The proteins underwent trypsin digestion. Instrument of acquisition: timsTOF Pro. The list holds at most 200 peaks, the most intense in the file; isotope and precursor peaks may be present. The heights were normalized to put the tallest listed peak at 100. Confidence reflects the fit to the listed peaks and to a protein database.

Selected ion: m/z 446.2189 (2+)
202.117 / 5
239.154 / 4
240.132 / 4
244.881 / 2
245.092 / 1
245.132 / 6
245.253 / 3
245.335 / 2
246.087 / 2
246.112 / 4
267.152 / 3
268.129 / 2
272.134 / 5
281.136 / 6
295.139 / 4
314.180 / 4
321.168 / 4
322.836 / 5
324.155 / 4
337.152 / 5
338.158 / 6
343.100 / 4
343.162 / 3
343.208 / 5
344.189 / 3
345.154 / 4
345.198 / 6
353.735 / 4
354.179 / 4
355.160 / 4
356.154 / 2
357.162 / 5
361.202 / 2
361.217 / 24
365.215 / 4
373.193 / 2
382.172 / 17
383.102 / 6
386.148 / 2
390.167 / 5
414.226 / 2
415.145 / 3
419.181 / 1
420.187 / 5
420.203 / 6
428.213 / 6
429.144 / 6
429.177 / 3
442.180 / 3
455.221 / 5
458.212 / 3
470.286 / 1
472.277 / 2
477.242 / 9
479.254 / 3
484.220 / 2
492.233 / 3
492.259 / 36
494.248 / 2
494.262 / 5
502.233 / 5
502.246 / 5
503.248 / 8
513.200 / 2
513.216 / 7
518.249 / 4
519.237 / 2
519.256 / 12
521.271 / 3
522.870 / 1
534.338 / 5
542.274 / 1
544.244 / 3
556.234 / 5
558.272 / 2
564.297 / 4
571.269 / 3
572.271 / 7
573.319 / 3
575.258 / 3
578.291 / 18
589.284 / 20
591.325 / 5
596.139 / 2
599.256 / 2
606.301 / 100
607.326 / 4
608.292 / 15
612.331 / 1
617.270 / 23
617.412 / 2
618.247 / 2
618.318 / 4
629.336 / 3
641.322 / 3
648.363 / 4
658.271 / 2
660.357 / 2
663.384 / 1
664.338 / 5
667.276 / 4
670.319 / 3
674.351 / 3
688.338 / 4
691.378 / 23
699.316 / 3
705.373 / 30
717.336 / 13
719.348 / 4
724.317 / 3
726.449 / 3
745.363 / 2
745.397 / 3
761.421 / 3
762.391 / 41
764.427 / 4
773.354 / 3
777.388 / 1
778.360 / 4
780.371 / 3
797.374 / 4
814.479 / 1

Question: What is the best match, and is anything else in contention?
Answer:
1. EGVNMVSR	99%

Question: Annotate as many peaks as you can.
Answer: 268.129 b3-H2O, 295.139 y5-NH3²⁺, 343.208 y3-H2O, 344.189 y3-NH3, 361.217 y3, 382.172 b4-H2O, 492.259 y4, 513.216 b5-H2O, 589.284 y5-NH3, 606.301 y5, 688.338 y6-NH3, 699.316 b7-H2O, 705.373 y6, 745.363 y7-NH3, 762.391 y7